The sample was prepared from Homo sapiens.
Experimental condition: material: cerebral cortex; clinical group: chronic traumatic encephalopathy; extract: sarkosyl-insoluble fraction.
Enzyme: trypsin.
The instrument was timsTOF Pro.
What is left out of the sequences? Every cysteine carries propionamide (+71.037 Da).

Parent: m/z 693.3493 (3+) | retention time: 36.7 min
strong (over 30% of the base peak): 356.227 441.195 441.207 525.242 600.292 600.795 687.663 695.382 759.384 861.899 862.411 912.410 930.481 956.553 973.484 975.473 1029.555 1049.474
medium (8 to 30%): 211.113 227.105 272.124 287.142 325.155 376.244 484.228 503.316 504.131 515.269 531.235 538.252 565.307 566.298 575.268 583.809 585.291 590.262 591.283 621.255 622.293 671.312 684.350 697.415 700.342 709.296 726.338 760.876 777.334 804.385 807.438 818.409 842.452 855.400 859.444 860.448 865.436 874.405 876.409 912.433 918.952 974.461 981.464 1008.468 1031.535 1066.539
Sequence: KNLDSTTVAVHGEEIYCK (confidence 99%)
Modifications: only the fixed ones
Chemical formula: C89H144N24O31S
Calculated monoisotopic mass: 2077.0150 Da
Error: +5.3 ppm
Bonds covered: 11 of 17
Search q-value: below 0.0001
From protein: Cysteine and glycine-rich protein 1 (CSRP1, P21291)
Protein positions: 42-59
Organism: Homo sapiens
Precursor neutral mass: 2077.026 Da
Peak labels: 356.227 b3 | 484.228 y3 | 525.242 y8++ | 583.809 b11++ | 687.663 p-NH3+++ | 726.338 y5 | 760.876 y13++ | 804.385 y14++ | 855.400 y6 | 859.444 b8 | 860.448 b8 isotope | 861.899 y15++ | 912.410 y7 | 930.481 b9 | 975.473 y17++ | 1029.555 b10 | 1049.474 y8